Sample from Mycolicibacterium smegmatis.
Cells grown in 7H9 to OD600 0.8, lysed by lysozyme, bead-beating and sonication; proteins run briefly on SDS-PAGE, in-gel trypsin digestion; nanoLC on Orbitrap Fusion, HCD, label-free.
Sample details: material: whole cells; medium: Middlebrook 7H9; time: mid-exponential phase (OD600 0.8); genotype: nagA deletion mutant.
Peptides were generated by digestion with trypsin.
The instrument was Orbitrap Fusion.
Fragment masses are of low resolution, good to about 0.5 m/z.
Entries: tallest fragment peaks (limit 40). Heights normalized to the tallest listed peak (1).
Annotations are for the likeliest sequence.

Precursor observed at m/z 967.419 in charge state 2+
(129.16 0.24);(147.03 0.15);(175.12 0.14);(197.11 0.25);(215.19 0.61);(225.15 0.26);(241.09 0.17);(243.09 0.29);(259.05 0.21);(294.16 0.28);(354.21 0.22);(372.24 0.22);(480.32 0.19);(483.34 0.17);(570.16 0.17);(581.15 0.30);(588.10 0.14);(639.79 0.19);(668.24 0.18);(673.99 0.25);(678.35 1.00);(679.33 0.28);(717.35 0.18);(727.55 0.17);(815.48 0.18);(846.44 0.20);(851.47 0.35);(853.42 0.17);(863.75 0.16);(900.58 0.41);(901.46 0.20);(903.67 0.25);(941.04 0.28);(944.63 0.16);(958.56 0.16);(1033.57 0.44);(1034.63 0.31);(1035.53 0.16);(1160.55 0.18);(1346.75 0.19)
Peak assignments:
y1-H2O 129.16
y1 147.03
a2 215.19
b2-H2O 225.15
b2 243.09
y2 294.16
b3-H2O 354.21
b3 372.24
y4 480.32
b4-H2O 483.34
b5-H2O 570.16
y5 or y10^2 581.15
b5 588.10
y12^2 673.99
y6 678.35
y6 isotope 679.33
y13^2 717.35
y7 815.48
y15^2 846.44
y8 944.63
p-H2O^2 958.56
y10 1160.55
y12 1346.75
Top hit: ELEESGESEEHPTGEFK (0.99)
Elemental formula: C81H120N20O35
Calculated monoisotopic mass: 1932.8225 Da
Precursor neutral mass: 1932.823 Da
Stretches of unproven order: E1-L2, G6-E7, S8-E9, P12-T13, G14-E15